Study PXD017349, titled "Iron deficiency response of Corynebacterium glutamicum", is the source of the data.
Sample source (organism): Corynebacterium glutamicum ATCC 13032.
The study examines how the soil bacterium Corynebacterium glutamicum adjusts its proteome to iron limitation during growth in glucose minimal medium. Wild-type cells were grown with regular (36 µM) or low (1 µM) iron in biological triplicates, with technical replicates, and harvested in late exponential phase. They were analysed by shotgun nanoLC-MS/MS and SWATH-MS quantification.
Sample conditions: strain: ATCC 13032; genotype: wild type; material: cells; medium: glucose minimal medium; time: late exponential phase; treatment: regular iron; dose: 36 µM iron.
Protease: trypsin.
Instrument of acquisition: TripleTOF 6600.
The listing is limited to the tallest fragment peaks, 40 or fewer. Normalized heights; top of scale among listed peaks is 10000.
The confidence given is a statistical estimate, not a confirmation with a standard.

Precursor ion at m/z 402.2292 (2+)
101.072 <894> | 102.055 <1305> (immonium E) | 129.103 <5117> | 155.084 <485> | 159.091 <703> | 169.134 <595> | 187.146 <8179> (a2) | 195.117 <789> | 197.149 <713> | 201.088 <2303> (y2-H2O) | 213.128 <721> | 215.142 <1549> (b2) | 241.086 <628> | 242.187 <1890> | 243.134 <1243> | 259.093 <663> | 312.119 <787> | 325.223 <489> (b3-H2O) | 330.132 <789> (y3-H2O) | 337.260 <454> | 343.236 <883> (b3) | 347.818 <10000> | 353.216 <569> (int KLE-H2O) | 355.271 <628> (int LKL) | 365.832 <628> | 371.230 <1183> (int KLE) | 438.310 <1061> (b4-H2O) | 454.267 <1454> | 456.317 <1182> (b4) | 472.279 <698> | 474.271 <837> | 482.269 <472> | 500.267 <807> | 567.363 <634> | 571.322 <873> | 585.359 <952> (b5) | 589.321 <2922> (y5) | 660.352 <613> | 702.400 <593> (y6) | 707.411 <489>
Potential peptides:
1) TLKLEEA (very strong)
Mods: none
Calculated monoisotopic mass: 802.4436 Da
Error: +0.3 ppm
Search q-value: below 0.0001
Protein match: Malate:quinone oxidoreductase (mqo, O69282)
Residues: 494-500
Taxon: Corynebacterium glutamicum
Measured neutral mass: 802.444 Da
Order taken from the database: E6-A7